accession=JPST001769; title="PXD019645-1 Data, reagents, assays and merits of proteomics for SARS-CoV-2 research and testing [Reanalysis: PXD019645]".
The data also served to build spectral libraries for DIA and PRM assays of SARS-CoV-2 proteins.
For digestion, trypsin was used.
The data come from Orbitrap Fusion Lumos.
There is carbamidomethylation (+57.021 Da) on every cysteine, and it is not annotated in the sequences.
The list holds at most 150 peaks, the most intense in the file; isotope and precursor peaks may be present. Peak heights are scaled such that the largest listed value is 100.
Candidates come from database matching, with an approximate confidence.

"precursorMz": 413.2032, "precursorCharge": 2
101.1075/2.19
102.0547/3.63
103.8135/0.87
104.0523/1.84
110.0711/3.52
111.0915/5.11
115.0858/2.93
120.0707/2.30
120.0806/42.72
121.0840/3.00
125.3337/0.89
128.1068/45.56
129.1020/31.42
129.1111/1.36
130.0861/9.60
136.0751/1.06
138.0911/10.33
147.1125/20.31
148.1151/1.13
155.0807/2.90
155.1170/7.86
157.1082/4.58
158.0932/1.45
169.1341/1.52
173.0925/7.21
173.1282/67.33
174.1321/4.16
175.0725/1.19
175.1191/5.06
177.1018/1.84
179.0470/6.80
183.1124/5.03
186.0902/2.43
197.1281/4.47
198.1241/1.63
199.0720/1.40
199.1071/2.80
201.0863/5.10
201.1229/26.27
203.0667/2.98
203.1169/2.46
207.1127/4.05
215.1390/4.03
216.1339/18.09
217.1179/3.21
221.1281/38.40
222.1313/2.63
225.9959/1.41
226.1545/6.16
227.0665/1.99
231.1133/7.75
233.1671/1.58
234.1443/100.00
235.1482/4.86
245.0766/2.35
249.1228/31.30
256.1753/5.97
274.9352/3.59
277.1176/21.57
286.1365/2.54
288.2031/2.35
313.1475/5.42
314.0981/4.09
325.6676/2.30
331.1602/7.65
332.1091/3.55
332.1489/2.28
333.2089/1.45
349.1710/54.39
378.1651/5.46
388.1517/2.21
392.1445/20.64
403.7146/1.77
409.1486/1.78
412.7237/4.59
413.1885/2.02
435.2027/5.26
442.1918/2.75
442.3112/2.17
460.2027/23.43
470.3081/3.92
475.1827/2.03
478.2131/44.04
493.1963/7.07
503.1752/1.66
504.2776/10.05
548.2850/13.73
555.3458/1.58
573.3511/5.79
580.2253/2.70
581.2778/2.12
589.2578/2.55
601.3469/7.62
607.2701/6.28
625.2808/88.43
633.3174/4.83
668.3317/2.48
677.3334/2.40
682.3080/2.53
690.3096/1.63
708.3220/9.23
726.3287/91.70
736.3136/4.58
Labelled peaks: 147.1125 y1 +K | 234.1443 y2 +S | 349.1710 y3 +D | 478.2131 y4 +E | 625.2808 y5 +F | 313.1475 y5 2+ | 726.3287 y6 +T | 201.1229 b2 +VT | 129.1020 y1-H2O | 130.0861 y1-NH3 | 216.1339 y2-H2O | 217.1179 y2-NH3 | 331.1602 y3-H2O | 460.2027 y4-H2O | 607.2701 y5-H2O | 708.3220 y6-H2O | 183.1124 b2-H2O | 173.1282 a2 | 175.0725 int. DS-CO | 203.0667 int. DS | 221.1281 int. TF-CO | 227.0665 int. ED-H2O | 231.1133 int. TF-H2O | 245.0766 int. ED | 249.1228 int. TF | 277.1176 int. FE | 314.0981 int. EDS-H2O | 332.1091 int. EDS | 378.1651 int. TFE | 392.1445 int. FED | 101.1075 Imm-K | 102.0547 Imm-E | 120.0806 Imm-F | 121.0840 Imm-F 13C | 148.1151 y1 13C | 174.1321 a2 13C | 222.1313 int. TF-CO 13C | 235.1482 y2 13C
Suggested sequence: VTFEDSK
Estimated confidence: high
Other contenders: -
PTMs: none; Cleavages seen: 6 of 6; Measured neutral mass: 824.392 Da; Order not fixed by the main ion series: none